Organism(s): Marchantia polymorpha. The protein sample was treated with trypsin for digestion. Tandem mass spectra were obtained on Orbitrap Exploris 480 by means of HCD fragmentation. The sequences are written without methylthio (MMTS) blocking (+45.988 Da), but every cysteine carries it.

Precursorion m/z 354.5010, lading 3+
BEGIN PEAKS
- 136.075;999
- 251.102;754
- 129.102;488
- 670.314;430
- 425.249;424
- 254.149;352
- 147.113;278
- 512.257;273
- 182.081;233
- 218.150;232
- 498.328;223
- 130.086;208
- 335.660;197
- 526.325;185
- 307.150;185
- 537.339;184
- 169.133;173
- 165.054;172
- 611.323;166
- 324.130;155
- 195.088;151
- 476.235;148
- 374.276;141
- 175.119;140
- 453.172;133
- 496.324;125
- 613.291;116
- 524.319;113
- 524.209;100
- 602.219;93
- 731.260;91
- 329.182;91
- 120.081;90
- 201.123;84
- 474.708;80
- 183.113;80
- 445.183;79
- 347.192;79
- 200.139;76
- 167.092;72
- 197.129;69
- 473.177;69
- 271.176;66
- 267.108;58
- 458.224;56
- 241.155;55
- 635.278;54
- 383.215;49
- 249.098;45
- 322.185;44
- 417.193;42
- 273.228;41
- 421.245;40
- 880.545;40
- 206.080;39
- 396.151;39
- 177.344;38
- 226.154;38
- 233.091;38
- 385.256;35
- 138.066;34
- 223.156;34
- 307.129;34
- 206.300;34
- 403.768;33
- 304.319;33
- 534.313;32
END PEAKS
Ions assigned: 147.113 = y1, 218.150 = y2, 347.192 = y3, 476.235 = y4, 613.291 = y5, 307.150 = y5^2, 670.314 = y6, 335.660 = y6^2, 417.193 = y7^2, 474.708 = y8^2, 129.102 = y1-H2O, 130.086 = y1-NH3, 200.139 = y2-H2O, 329.182 = y3-H2O, 458.224 = y4-H2O, 201.123 = a2, 324.130 = int. GHE, 396.151 = int. HEE, 453.172 = int. GHEE, 473.177 = int. DYGH, 136.075 = immonium Y
Best candidate: IDYGHEEAK (0.99)
Calculated mass: 1060.4825 Da
Mass error: -1.3 ppm
Share of listed intensity explained: 44%
Bonds covered: 8 of 8
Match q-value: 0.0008
Precursor neutral mass: 1060.481 Da
Order taken from the database: none